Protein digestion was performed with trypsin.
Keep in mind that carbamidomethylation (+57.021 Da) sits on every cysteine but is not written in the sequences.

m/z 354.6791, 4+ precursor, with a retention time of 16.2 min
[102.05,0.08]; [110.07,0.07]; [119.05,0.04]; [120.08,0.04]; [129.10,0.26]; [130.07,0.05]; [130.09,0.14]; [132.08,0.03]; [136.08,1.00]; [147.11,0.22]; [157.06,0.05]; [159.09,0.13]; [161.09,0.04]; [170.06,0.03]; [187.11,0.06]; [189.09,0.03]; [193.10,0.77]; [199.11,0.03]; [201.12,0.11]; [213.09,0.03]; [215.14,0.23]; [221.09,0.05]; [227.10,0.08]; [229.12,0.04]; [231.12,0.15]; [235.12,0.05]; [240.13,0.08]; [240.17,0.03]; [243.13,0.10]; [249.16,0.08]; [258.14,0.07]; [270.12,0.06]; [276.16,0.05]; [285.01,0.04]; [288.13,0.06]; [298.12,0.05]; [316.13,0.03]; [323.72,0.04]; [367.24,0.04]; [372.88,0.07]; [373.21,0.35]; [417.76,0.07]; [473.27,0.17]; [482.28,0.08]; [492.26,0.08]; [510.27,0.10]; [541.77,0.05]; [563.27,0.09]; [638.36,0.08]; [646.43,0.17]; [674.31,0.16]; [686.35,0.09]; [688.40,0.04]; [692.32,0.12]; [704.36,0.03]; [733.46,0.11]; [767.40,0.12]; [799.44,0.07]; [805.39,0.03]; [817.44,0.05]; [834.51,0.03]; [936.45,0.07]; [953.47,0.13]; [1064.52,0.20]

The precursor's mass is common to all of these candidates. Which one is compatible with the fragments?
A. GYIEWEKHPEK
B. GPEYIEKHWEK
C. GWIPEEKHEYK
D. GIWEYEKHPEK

A.

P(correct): 99%
Fragment ions:
imm(Y): 136.08
a2: 193.10
y3: 373.21
y1-H2O: 129.10
internal IE-CO: 215.14
y1: 147.11
y8-H2O: 1064.52
y1-NH3: 130.09
imm(W): 159.09
y6: 767.40
y4: 510.27
internal IE: 243.13
internal PE: 227.10
y4-H2O: 492.26
y5: 638.36
imm(H): 110.07
y7-NH3: 936.45
y2-H2O: 258.14
internal EW-CO: 288.13
y3 2+: 187.11
y8 2+: 541.77
y2-NH3 2+: 130.07
b2: 221.09
internal EW-H2O: 298.12
y2: 276.16
internal HP: 235.12
internal PE-CO: 199.11
internal EW: 316.13